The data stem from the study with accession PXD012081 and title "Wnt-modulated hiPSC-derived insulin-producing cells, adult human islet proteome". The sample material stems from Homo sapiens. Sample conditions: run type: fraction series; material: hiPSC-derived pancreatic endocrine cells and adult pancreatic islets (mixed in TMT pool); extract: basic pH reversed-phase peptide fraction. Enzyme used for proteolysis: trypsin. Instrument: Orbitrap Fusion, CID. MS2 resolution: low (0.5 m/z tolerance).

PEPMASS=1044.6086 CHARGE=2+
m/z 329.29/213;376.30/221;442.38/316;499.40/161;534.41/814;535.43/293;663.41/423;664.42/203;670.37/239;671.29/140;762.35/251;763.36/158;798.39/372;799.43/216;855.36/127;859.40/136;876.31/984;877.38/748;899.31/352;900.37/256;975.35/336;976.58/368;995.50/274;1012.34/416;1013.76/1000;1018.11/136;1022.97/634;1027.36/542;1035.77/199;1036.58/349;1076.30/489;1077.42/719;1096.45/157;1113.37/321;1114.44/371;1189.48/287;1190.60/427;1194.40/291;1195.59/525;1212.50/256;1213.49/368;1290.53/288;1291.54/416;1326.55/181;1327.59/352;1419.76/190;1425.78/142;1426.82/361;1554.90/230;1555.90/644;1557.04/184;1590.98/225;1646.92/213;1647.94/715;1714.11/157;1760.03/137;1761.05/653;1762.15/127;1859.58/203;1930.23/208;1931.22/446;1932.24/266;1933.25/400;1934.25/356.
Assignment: [TMT6plex]-VLGGNQTLTVNVEGTK[TMT6plex]
How sure: 99%
Next best: none
Modifications: a TMT 6/10/11-plex tag on the N-terminus and a TMT 6/10/11-plex tag on K16 | Formula: C85[13C]8H160N22[15N]2O29 | Monoisotopic mass: 2087.1992 Da | Backbone bonds with an ion: 13 of 15 | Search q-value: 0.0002 | Protein: Nucleoporin p54 (NUP54, Q7Z3B4) | Taxon: Homo sapiens
Fragment ions:
329.29  b1
376.30  y1
442.38  b2
499.40  b3
534.41  y3
535.43  y3 13C
663.41  y4
664.42  y4 13C
670.37  b5
762.35  y5
763.36  y5 13C
798.39  b6
799.43  b6 13C
859.40  y6-NH3
876.31  y6
899.31  b7
900.37  b7 13C
975.35  y7
995.50  b8-NH3
1012.34  b8
1035.77  precursor-H2O^2
1076.30  y8
1096.45  b9-NH3
1113.37  b9
1189.48  y9
1194.40  b10-H2O
1212.50  b10
1290.53  y10
1326.55  b11
1425.78  b12
1554.90  b13
1646.92  y14
1760.03  y15